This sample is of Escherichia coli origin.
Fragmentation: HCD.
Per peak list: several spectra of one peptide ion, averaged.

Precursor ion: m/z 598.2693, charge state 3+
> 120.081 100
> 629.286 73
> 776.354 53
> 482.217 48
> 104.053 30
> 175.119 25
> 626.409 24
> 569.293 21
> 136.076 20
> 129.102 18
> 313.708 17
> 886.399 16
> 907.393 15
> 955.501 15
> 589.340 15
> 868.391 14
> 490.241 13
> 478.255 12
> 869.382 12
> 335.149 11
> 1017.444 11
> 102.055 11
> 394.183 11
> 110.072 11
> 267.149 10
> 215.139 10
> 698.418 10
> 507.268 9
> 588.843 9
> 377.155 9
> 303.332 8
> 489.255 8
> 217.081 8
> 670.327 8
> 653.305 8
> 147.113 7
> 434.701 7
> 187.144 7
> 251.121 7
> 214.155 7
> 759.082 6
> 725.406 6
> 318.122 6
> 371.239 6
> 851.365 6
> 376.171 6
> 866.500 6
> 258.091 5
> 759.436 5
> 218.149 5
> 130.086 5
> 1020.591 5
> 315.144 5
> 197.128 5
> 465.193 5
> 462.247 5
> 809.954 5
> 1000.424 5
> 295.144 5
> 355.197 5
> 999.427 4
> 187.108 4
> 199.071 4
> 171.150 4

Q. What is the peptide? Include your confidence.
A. {"QQHIYSEMFFFC[Carbamidomethyl]R": 0.99}

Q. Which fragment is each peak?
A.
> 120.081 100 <imm(F)>
> 629.286 73 <y4+>
> 776.354 53 <y5+>
> 482.217 48 <y3+>
> 104.053 30 <imm(M)>
> 175.119 25 <y1+>
> 626.409 24 <?>
> 569.293 21 <?>
> 136.076 20 <imm(Y)>
> 129.102 18 <?>
> 313.708 17 <?>
> 886.399 16 <b7+>
> 907.393 15 <y6+>
> 955.501 15 <?>
> 589.340 15 <?>
> 868.391 14 <b7-H2O+>
> 490.241 13 <b4-NH3+>
> 478.255 12 <?>
> 869.382 12 <b7-NH3+>
> 335.149 11 <y2+>
> 1017.444 11 <b8+>
> 102.055 11 <imm(E)>
> 394.183 11 <b3+>
> 110.072 11 <imm(H)>
> 267.149 10 <FF-CO internal>
> 215.139 10 <?>
> 698.418 10 <?>
> 507.268 9 <b4+>
> 588.843 9 <?>
> 377.155 9 <b3-NH3+>
> 303.332 8 <?>
> 489.255 8 <b4-H2O+>
> 217.081 8 <SE internal>
> 670.327 8 <b5+>
> 653.305 8 <b5-NH3+>
> 147.113 7 <?>
> 434.701 7 <b7-H2O++>
> 187.144 7 <?>
> 251.121 7 <?>
> 214.155 7 <?>
> 759.082 6 <?>
> 725.406 6 <?>
> 318.122 6 <y2-NH3+>
> 371.239 6 <?>
> 851.365 6 <?>
> 376.171 6 <b3-H2O+>
> 866.500 6 <?>
> 258.091 5 <?>
> 759.436 5 <?>
> 218.149 5 <?>
> 130.086 5 <?>
> 1020.591 5 <?>
> 315.144 5 <y4++>
> 197.128 5 <?>
> 465.193 5 <y3-NH3+>
> 462.247 5 <?>
> 809.954 5 <?>
> 1000.424 5 <b8-NH3+>
> 295.144 5 <FF internal>
> 355.197 5 <?>
> 999.427 4 <b8-H2O+>
> 187.108 4 <?>
> 199.071 4 <SE-H2O internal>
> 171.150 4 <?>